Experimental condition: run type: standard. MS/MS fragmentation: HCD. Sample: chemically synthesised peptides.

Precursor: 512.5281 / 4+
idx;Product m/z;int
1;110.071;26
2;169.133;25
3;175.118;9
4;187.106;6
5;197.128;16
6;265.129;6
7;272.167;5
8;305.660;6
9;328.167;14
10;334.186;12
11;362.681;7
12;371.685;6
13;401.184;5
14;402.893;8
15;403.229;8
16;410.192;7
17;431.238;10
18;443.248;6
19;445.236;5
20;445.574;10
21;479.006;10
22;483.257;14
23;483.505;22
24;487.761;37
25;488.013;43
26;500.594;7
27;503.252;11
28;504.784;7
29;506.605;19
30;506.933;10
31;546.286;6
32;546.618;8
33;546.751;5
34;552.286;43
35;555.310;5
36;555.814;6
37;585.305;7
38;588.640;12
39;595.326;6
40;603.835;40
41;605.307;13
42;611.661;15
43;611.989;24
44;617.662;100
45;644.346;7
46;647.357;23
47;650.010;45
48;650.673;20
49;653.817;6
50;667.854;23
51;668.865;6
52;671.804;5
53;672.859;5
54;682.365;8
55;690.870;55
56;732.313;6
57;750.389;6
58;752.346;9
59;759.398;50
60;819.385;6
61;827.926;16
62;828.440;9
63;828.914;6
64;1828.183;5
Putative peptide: VPPVHHSSPTTQITHRPR
Chance of being right: 99%
Calculated mass: 2046.0871 Da
Mass error: -1.9 ppm
Matched intensity: 64%
Ion assignments:
ion	m/z
y16^3	617.662
y12^2	690.870
y13^2	759.398
y17^3	650.010
y17^4 iso1	488.013
y14^3	552.286
y10^2	603.835
y17^4	487.761
immonium H	110.071
a2	169.133
y11^2	647.357
y13^3	506.605
b2	197.128
y14^2	827.926
b6^2	334.186
int PPVH	431.238
y1	175.118
y10^3 iso1	403.229
y10^3	402.893
y15^3	585.305
y8^2	504.784
y10-NH3^2	595.326
y13-H2O^2	750.389
y9^2 iso1	555.814
y9^2	555.310
y2	272.167